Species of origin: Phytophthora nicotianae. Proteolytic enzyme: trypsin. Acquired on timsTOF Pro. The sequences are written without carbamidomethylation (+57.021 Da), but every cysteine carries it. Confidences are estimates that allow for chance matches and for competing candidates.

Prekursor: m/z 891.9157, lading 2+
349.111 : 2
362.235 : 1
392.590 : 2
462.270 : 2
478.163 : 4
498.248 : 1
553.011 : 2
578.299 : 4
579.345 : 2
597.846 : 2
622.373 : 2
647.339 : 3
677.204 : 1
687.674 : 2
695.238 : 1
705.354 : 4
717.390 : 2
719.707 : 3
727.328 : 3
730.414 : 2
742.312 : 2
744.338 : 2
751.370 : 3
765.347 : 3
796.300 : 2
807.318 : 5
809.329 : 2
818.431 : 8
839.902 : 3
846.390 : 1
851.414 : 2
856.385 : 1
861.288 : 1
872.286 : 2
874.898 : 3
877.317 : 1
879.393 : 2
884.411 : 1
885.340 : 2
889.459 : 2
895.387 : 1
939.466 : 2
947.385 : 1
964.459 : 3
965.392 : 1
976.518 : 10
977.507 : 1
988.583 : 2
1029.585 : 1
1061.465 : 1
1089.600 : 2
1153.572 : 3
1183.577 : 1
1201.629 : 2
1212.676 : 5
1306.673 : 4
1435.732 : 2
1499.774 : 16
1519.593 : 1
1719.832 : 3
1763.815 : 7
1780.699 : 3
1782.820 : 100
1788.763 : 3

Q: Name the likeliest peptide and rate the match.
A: NM[Oxidation]SESELSALQDSSIR, very high, 99%

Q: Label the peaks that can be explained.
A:
* 462.270 = y4
* 705.354 = y6
* 818.431 = y7
* 889.459 = y8
* 976.518 = y9
* 1089.600 = y10
* 349.111 = b3
* 478.163 = b4
* 807.318 = b7
* 965.392 = b9
* 1201.629 = y11-NH3
* 677.204 = b6-NH3
* 877.317 = b8-NH3
* 947.385 = b9-H2O
* 1061.465 = b10-NH3
* 1782.820 = p

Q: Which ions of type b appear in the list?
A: b3, b4, b7 and b9.

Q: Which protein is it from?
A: 1,3-beta-glucan synthase (L914_15783, W2MQK8), residues 2549 to 2564; number of other genes with the same peptide: 2.

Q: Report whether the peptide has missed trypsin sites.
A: Missed sites: 0.